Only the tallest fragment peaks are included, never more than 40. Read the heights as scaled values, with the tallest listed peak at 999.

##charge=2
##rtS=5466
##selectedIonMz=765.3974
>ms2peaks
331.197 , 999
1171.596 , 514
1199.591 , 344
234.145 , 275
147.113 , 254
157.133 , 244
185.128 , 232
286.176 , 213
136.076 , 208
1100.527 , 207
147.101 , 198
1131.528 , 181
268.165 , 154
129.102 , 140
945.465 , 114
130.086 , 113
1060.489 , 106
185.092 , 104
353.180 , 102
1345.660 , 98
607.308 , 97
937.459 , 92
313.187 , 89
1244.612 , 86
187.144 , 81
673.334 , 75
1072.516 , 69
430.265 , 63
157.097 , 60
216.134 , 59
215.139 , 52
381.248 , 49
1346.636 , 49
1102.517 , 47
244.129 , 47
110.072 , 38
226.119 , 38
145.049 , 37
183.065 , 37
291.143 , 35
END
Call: ALTLADGTTAYVPSK and a sodium ion in place of a proton (+21.982 Da), position not fixed by the fragments (prob. 0.90)
Observed mass: 1528.780 Da
Peak identities:
m/z 147.113: y1
m/z 234.145: y2
m/z 331.197: y3
m/z 430.265: y4
m/z 1060.489: y10
m/z 1131.528: y11
m/z 1244.612: y12
m/z 1345.660: y13
m/z 673.334: y13++
m/z 185.128: b2
m/z 286.176: b3
m/z 607.308: b6
m/z 937.459: b10
m/z 1100.527: b11
m/z 1199.591: b12
m/z 129.102: y1-H2O
m/z 130.086: y1-NH3
m/z 216.134: y2-H2O
m/z 313.187: y3-H2O
m/z 268.165: b3-H2O
m/z 381.248: b4-H2O
m/z 157.133: a2
m/z 1171.596: a12
m/z 157.097: int. PS-CO
m/z 185.092: int. PS
m/z 187.144: int. LT-CO
m/z 215.139: int. LT
m/z 136.076: immonium Y

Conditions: The material is from Chlamydomonas reinhardtii. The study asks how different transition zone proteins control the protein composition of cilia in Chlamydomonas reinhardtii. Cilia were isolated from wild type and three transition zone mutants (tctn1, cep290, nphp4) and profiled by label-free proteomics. Recorded for this sample: strain: 21gr (CC-1690, mt+); genotype: wild type; material: cilia. Cleaved with trypsin. These are HCD spectra acquired on Q Exactive HF.